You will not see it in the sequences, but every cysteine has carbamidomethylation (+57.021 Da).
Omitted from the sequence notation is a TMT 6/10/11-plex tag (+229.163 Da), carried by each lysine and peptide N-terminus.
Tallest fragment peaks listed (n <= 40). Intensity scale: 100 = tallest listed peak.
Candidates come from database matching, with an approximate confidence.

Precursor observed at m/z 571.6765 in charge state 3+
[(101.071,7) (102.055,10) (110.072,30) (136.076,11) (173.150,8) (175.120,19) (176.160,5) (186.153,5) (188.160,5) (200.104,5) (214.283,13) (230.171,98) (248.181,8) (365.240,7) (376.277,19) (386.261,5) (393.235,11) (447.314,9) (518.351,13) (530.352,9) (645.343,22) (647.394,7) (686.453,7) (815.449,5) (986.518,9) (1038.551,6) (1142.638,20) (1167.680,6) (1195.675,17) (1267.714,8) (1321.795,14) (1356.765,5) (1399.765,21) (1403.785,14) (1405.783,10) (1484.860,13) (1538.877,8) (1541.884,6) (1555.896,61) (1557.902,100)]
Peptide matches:
1) YSTKQEAAK | probable
Mods: only the fixed ones; Explained intensity: 33%; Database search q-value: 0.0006; Source protein: Trinucleotide repeat-containing gene 6B protein (TNRC6B, Q9UPQ9); Protein positions: 1690-1698
Annotated peaks: {"y1": 376.277, "y2": 447.314, "y3": 518.351, "y4": 647.394, "b1": 393.235, "b6": 1195.675, "a1": 365.240, "a6": 1167.680, "imm. Q": 101.071, "imm. E": 102.055, "imm. Y": 136.076, "intact tag": 230.171}

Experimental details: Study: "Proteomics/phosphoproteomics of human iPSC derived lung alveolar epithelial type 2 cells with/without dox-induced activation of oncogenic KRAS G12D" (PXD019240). Species: Homo sapiens. Sample details: strain: iPSC line with NKX2-1 GFP and SFTPC tdTomato reporters; material: iPSC-derived alveolar epithelial type 2 cells; genotype: doxycycline-inducible KRAS G12D in AAVS1; extract: whole proteome; tmt mix: doxycycline vs vehicle. Digestion was done with trypsin. Instrument: Q Exactive HF-X. These are deconvoluted peaks, so an ion of higher charge, the precursor included, can appear at its 1+ m/z.